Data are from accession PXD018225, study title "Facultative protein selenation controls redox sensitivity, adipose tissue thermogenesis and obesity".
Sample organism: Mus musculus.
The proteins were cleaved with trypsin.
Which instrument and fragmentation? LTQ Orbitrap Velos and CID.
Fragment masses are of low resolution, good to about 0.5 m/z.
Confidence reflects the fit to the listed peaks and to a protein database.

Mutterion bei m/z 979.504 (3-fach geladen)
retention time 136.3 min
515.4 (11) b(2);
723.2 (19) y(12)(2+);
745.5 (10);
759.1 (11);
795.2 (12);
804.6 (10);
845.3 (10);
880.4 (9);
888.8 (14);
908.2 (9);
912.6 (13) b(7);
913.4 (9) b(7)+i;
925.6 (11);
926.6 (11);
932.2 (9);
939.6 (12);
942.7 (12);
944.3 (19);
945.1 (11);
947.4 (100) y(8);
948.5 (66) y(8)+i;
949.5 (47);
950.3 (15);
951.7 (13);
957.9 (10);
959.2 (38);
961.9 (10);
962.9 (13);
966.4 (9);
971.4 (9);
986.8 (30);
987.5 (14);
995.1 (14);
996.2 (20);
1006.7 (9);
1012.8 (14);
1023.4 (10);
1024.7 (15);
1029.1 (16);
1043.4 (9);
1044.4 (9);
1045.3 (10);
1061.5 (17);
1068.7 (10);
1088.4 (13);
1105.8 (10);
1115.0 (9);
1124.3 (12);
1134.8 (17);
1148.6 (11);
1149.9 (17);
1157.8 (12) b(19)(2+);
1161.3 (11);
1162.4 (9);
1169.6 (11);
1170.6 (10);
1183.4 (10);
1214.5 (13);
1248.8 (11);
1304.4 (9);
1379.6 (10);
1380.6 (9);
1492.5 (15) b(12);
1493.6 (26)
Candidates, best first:
1. [+229.1629]-WVPASAASSYENPWTIPNLLSM[+15.9949]TR - very likely, 90%
Modifications: a TMT 6/10/11-plex tag on the N-terminus and oxidation on M22
Chemical formula: C130[13C]4H203N32[15N]O39S
Calculated mass: 2935.4741 Da
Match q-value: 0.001